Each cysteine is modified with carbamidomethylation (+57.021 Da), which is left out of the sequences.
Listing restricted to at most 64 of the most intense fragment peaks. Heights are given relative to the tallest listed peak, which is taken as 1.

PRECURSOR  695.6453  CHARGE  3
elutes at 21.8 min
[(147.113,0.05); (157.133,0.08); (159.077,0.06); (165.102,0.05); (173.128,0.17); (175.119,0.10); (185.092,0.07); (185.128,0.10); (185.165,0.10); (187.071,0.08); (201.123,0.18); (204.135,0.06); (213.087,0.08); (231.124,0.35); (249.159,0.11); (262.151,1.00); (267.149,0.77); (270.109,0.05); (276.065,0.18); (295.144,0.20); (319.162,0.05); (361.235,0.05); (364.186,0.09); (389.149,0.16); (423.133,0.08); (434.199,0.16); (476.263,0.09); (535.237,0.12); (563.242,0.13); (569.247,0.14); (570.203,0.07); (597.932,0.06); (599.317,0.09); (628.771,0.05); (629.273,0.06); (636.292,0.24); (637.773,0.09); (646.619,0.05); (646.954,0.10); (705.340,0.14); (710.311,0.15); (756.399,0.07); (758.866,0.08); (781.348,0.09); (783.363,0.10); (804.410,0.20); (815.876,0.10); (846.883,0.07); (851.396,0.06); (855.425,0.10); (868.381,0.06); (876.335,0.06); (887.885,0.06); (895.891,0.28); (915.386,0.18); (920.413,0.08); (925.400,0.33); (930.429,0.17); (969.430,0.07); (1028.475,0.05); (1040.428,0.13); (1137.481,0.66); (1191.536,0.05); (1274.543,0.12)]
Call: FFCDIKHPDGSAFEGDSR
Reliability: high
Alternative assignments: none in contention
PTMs: only the fixed ones; Theoretical neutral mass: 2083.9058 Da; Precursor error: +4.0 ppm; Bond coverage: 15 of 17; Neutral mass: 2083.914 Da; Order taken from the database: I5-K6, G15-D16
Interpreted peaks:
175.12: y1
262.15: y2
434.20: y4
563.24: y5
710.31: y6
781.35: y7
868.38: y8
925.40: y9
1040.43: y10
1137.48: y11
569.25: y11^2+
1274.54: y12
637.77: y12^2+
815.88: y15^2+
895.89: y16^2+
969.43: y17^2+
646.62: y17^3+
295.14: b2
570.20: b4
628.77: y12-18^2+
930.43: b7-18
1028.48: b8-17
267.15: a2
159.08: internal SA
185.09: internal PD-28
187.07: internal EG
213.09: internal PD
270.11: internal PDG
276.07: internal CD
389.15: internal CDI
423.13: internal FCD
629.27: y12-18^2+ isotope
646.95: y17^3+ isotope

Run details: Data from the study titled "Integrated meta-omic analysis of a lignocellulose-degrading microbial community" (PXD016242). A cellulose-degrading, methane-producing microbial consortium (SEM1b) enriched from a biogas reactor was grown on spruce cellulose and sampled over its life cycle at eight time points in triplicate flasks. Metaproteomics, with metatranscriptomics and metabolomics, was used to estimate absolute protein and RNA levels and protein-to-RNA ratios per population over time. Proteins were subjected to digestion with trypsin. Recorded with HCD fragmentation (instrument: Q Exactive).